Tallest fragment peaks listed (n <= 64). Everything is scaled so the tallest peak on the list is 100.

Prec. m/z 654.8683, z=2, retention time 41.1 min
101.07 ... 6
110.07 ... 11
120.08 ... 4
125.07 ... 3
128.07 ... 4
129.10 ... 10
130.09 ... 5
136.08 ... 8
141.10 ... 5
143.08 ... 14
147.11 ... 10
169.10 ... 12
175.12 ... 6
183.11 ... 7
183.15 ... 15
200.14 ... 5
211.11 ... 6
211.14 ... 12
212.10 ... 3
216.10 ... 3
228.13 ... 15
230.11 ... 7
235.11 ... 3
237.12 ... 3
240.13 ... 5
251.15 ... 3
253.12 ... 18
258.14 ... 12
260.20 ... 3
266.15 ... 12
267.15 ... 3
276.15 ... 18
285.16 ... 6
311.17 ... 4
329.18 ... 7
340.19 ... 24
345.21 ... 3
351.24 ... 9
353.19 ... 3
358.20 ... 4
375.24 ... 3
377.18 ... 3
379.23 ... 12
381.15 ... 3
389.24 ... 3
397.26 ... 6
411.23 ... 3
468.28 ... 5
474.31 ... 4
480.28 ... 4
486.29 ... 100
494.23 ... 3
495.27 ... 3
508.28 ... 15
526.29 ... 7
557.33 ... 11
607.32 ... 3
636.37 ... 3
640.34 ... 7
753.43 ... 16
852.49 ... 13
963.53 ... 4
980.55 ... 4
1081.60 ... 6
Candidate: LNTQVLNEHLK
Probability: 0.99
Mods: none | Formula: C57H97N17O18 | Theoretical neutral mass: 1307.7197 Da | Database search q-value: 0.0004 | Protein: DNA topoisomerase 1 (Top1, P30189) | Protein's organism: Drosophila melanogaster | Residues the ladder does not order: L1-N2, N7-E8
Peaks accounted for:
147.11	y1
260.20	y2
397.26	y3
640.34	y5
753.43	y6
852.49	y7
980.55	y8
1081.60	y9
228.13	b2
329.18	b3
129.10	y1-H2O
130.09	y1-NH3
963.53	y8-NH3
211.11	b2-NH3
311.17	b3-H2O
200.14	a2
381.15	int. NEH
101.07	Q immonium
110.07	H immonium

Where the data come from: The sample is from Drosophila melanogaster. Cleavage enzyme: trypsin. The peptide ions were fragmented by HCD; the mass spectrometer was Q Exactive.